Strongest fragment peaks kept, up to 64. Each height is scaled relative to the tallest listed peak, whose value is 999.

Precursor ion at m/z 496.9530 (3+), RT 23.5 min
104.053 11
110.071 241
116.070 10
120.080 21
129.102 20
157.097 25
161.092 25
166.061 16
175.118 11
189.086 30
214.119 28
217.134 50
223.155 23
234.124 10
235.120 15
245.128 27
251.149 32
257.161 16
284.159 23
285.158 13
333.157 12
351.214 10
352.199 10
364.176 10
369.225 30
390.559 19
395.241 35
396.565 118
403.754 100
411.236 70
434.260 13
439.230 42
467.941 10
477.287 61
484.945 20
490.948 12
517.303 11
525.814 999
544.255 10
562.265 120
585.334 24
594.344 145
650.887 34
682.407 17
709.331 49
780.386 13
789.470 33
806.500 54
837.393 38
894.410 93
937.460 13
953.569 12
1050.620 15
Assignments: 175.118 is y1 +R, 369.225 is y3 +PP, 806.500 is y7, 403.754 is y7^2, 953.569 is y8 +F, 477.287 is y8^2, 1050.620 is y9 +P, 525.814 is y9^2, 594.344 is y10^2 +H, 396.565 is y10^3, 650.887 is y11^2 +L, 434.260 is y11^3, 467.941 is y12^3 +T, 189.086 is b2 +ST, 439.230 is b4 +LH, 351.214 is y3-H2O, 352.199 is y3-NH3, 789.470 is y7-NH3, 395.241 is y7-NH3^2, 517.303 is y9-NH3^2, 284.159 is b3-H2O, 161.092 is a2, 411.236 is a4, 490.948 is prec-H2O^3, 217.134 is PF-CO internal, 223.155 is LH-CO internal, 235.120 is HP internal, 245.128 is PF internal, 251.149 is LH internal, 682.407 is PFPALR internal, 110.071 is H immonium, 120.080 is F immonium
First choice: STLHPFPALRPPR
How sure: firm
PTMs: none | Calculated monoisotopic mass: 1487.8361 Da | Precursor mass error: +0.7 ppm | Explained intensity: 80% | Bond coverage: 8 of 12 | Organism: Akkermansia muciniphila | Observed mass: 1487.837 Da | Order not shown by the fragments: P7-R10

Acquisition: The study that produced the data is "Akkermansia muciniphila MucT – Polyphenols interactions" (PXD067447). Taxonomy: Akkermansia muciniphila ATCC BAA-835. Cell pellets lysed by sonication in Tris buffer, proteins reduced, alkylated and trypsin digested; peptides analysed by nanoLC-MS/MS on an nLC1000 with an Orbitrap Exploris 480. Experimental condition: strain: MucT (ATCC BAA-835); material: cells; medium: basal medium; treatment: vehicle control; time: 21 h. The proteins had been digested by trypsin. Which instrument and fragmentation? Orbitrap Exploris 480 and HCD.